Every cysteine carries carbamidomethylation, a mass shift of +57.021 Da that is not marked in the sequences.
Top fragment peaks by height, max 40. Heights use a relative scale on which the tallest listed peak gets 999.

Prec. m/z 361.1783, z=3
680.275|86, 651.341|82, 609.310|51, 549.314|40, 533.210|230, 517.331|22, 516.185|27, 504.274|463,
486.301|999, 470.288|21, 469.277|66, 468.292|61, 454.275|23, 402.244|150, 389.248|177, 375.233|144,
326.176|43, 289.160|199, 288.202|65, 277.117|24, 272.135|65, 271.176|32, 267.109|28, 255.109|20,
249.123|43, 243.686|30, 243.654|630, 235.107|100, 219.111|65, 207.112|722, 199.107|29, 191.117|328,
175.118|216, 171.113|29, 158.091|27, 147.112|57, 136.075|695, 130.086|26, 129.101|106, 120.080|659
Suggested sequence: CRTDFLNR
How sure: 99%
PTMs: only the fixed ones
Molecular formula: C44H72N16O14S
Precursor mass error: -0.4 ppm
Share of listed intensity explained: 25%
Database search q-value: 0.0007
Observed mass: 1080.513 Da
Order not shown by the fragments: C1-D4
Explained peaks: {"175.118": "y1", "289.160": "y2", "402.244": "y3", "549.314": "y4", "533.210": "b4", "267.109": "b4++", "680.275": "b5", "158.091": "y1-NH3", "272.135": "y2-NH3", "516.185": "b4-NH3", "120.080": "imm F"}

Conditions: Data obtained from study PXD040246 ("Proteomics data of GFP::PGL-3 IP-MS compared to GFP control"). The analysed material came from Caenorhabditis elegans. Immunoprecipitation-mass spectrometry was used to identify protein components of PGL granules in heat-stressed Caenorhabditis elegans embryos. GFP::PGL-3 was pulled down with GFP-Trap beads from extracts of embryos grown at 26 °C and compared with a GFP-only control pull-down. Sample conditions: material: embryos; treatment: heat stress (26 °C); extract: GFP-Trap immunoprecipitation. The protease here was trypsin. Instrument used: Orbitrap Exploris 480. Fragmentation used: HCD.